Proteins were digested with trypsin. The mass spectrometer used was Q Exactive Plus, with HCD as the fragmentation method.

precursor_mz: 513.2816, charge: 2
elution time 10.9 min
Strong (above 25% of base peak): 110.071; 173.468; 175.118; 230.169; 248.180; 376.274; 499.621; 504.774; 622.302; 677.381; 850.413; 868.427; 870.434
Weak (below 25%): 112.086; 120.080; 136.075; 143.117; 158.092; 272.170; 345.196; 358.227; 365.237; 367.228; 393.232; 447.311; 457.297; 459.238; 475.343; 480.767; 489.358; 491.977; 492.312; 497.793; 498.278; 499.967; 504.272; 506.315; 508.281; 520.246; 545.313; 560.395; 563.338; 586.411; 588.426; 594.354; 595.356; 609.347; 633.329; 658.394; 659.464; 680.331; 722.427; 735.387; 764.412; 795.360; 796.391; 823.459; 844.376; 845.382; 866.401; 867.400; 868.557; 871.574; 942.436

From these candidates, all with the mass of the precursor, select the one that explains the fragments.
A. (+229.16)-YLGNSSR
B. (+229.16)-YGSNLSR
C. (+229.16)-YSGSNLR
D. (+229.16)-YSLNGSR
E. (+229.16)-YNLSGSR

(+229.16)-YLGNSSR, candidate A. b and y ions that find a matching peak: 8 for A, 4 for B, 3 for C, 4 for D and 4 for E.

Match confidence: almost certain
Interpreted peaks: 175.118 is y1, 520.246 is y5, 633.329 is y6, 393.232 is b1, 506.315 is b2, 563.338 is b3, 677.381 is b4, 764.412 is b5, 158.092 is y1-NH3, 365.237 is a1, 504.272 is p-H2O(2+), 112.086 is immonium R-NH3, 136.075 is immonium Y, 230.169 is cleaved tag, 504.774 is p-H2O(2+) M+1